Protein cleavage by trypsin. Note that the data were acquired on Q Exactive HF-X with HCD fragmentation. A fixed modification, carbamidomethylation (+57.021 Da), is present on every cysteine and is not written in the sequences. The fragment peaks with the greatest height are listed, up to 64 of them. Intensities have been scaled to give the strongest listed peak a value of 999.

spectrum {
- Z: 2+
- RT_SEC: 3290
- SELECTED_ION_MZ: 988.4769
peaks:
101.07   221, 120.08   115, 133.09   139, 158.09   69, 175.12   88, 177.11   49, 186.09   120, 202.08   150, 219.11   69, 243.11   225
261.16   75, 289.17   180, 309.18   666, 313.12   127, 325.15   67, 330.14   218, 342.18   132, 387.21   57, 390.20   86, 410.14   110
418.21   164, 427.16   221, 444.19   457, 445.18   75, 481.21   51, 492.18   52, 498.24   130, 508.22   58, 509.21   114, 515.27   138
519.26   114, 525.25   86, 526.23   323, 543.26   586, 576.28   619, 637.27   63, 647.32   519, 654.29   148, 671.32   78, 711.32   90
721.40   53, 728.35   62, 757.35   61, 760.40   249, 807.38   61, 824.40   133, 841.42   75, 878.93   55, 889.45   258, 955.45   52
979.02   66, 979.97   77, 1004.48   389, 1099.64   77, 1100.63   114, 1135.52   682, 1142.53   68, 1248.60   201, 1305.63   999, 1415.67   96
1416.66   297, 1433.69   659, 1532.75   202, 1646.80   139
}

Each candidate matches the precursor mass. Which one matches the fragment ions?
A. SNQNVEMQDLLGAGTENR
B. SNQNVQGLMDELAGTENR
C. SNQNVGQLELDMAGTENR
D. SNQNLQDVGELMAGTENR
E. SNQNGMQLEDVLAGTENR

B, that is, SNQNVQGLMDELAGTENR. b and y ions matched to peaks: 13 for A, 21 for B, 16 for C, 11 for D and 12 for E.

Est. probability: 0.99
Peaks accounted for: 175.12 (y1), 289.17 (y2), 418.21 (y3), 519.26 (y4), 576.28 (y5), 647.32 (y6), 760.40 (y7), 889.45 (y8), 1004.48 (y9), 1135.52 (y10), 1248.60 (y11), 1305.63 (y12), 1433.69 (y13), 1532.75 (y14), 1646.80 (y15), 202.08 (b2), 330.14 (b3), 444.19 (b4), 543.26 (b5), 671.32 (b6), 728.35 (b7), 841.42 (b8), 158.09 (y1-NH3), 1415.67 (y13-H2O), 1416.66 (y13-NH3), 878.93 (y16-H2O++), 313.12 (b3-NH3), 427.16 (b4-NH3), 525.25 (b5-H2O), 526.23 (b5-NH3), 654.29 (b6-NH3), 711.32 (b7-NH3), 824.40 (b8-NH3), 955.45 (b9-NH3), 515.27 (a5), 186.09 (internal QG), 243.11 (internal NQ), 342.18 (internal QNV), 101.07 (imm. Q)